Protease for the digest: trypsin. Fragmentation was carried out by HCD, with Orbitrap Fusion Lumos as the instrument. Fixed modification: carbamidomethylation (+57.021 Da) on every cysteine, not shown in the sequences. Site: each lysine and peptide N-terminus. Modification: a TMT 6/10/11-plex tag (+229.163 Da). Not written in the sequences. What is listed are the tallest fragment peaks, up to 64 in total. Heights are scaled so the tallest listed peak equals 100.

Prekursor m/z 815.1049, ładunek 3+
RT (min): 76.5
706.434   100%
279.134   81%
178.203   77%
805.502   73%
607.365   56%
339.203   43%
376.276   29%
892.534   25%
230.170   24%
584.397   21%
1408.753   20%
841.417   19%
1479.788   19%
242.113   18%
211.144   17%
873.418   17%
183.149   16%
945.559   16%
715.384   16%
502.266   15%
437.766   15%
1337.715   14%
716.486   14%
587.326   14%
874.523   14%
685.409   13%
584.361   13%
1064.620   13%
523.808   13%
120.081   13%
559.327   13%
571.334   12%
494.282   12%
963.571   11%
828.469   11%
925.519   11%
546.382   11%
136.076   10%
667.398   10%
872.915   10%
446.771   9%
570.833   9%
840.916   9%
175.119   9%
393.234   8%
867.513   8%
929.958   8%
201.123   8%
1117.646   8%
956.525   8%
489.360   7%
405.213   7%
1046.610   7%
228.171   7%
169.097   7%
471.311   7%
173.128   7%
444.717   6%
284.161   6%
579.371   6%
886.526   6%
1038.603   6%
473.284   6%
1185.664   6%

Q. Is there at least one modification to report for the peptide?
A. No modification to report.

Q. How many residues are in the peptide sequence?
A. The peptide has 21 residues.

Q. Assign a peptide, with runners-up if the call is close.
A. YTIVVSATASDAAPLQYLAPY
Probability correct: 99%
Runners-up: none

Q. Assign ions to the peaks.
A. 279.134 = y2 | 393.234 = b1 | 494.282 = b2 | 607.365 = b3 | 706.434 = b4 | 805.502 = b5 | 892.534 = b6 | 963.571 = b7 | 1064.620 = b8 | 1337.715 = b11 | 1408.753 = b12 | 1479.788 = b13 | 874.523 = b6-H2O | 945.559 = b7-H2O | 1046.610 = b8-H2O | 1117.646 = b9-H2O | 579.371 = a3 | 169.097 = int AP | 183.149 = int PL-CO | 211.144 = int PL | 339.203 = int PLQ | 405.213 = int LQY | 502.266 = int PLQY | 136.076 = Imm-Y | 230.170 = whole tag

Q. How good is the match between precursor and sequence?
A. Theoretical m/z 815.1035; mass error +1.8 ppm.

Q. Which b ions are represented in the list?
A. b1, b2, b3, b4, b5, b6, b7, b8, b11, b12 and b13.

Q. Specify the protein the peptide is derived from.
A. ATP synthase F(1) complex subunit alpha, mitochondrial (Atp5f1a, Q03265), residues 271 to 291.

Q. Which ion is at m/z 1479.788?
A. The signal at m/z 1479.788 is annotated b13: the first 13 residues (YTIVVSATASDAA), charge 1+.